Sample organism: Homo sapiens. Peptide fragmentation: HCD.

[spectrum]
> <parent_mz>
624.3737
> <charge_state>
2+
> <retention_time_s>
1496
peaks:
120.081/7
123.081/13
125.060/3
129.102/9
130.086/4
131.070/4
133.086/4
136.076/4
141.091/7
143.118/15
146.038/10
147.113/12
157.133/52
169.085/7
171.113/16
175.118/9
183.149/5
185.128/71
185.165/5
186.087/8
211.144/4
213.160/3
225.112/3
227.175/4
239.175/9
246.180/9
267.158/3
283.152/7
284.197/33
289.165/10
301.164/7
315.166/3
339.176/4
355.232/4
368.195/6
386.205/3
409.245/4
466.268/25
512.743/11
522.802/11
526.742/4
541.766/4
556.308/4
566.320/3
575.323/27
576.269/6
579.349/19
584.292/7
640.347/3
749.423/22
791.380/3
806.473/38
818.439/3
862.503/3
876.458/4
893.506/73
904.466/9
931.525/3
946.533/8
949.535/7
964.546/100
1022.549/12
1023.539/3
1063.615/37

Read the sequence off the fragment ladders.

In neutral form, the 2+ precursor at m/z 624.3737 has a mass of 1246.733 Da.

Stepping through the y ions from the C-terminus, beginning from water plus a proton (19.018):
y1 147.113: +128.095 = K
y2 246.180: +99.067 = V
y3 409.245: +163.065 = Y
y4 466.268: +57.023 = G
y5 579.349: +113.081 = L/I
y ion 806.473: +227.124 = a gap (could be A + R, or L/I + N, or Q + V, in either order)
y ion 893.506: +87.033 = S
y ion 964.546: +71.040 = A
y ion 1063.615: +99.069 = V
Interval from the last y ion to the full peptide (MH+): 184.13 = a gap (could be A + L/I, in either order)

With a proton (1.007) as the starting point, the b ladder from the N-terminus reads:
b2 185.128: +184.121 = a gap (could be A + L/I, in either order)
b3 284.197: +99.069 = V
b4 355.232: +71.035 = A
b ion 556.308: +201.076 = a gap (could be N + S, in either order)

b 556.308 plus y 806.473 differs from the neutral mass plus two protons by 114.03 = possibly N, or G + G
b 556.308 plus y 579.349 differs from the neutral mass plus two protons by 113.09 = L/I

The steps fix <184.121>VAS<114.03>LLGYVK, where a mass stands for residues that they leave open. Read L as L or I.

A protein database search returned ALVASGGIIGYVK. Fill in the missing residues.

184.121: AL, 184.121 by calculation
114.03: GG, 114.043 by calculation
The whole peptide comes to 1246.729 Da, against 1246.733 measured.

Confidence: almost certain
Interpreted peaks: {"964.55": "y10", "893.51": "y9", "185.13": "b2", "157.13": "a2", "806.47": "y8", "1063.62": "y11", "284.20": "b3", "466.27": "y4", "579.35": "y5", "171.11": "int. VA", "143.12": "int. VA-CO", "147.11": "y1", "129.10": "y1-H2O", "246.18": "y2", "946.53": "y10-H2O", "185.17": "int. LV-CO", "355.23": "b4", "227.18": "int. II", "409.25": "y3", "130.09": "y1-NH3", "556.31": "b7", "136.08": "Imm-Y", "315.17": "int. VASG", "213.16": "int. LV"}